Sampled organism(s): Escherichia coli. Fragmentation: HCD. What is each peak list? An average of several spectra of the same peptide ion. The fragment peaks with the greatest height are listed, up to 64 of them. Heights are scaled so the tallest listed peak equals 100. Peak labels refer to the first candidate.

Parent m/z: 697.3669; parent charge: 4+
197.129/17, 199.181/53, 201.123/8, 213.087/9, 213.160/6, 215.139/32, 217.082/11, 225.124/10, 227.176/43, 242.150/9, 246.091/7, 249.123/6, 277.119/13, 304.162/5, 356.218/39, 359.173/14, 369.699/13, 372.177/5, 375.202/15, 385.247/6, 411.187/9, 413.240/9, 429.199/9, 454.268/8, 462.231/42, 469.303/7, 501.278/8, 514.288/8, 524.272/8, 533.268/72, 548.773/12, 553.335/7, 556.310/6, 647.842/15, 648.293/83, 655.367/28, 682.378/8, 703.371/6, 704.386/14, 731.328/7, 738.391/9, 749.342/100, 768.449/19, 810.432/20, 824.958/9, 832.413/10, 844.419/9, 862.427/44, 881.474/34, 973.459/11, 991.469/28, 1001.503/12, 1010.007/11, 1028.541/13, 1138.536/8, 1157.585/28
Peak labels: y2 +ER (304.162) | y3 +A (375.202) | y4 +S (462.231) | y5 +A (533.268) | y6 +D (648.293) | y7 +T (749.342) | y8 +L (862.427) | y9 +E (991.469) | y10 +F (1138.536) | y18^2 (1010.007) | b2 +IL (227.176) | b3 +E (356.218) | b4 +I (469.303) | b6 +EG (655.367) | b7 +L (768.449) | b15^2 (824.958) | y7-H2O (731.328) | y8-H2O (844.419) | y9-H2O (973.459) | a2 (199.181) | internal-LT-H2O (197.129) | internal-PD (213.087) | internal-LT (215.139) | internal-TD (217.082) | internal-FE-CO (249.123) | internal-FE (277.119) | internal-EIE (372.177) | internal-IEGL (413.240) | internal-EIEG (429.199) | internal-PDLK (454.268) | internal-PDLKV (553.335) | internal-PDLKVE (682.378)
Candidates:
1. ILEIEGLPDLKVEQAFELTDASAER, probability 99%
Modified residues: none | Molecular formula: C123H200N30O43 | Monoisotopic mass: 2785.4386 Da | Protein: Aconitate hydratase B (acnB, P36683) | Organism: Escherichia coli | Residues the ladder does not order: E5-G6, P8-A15, E24-R25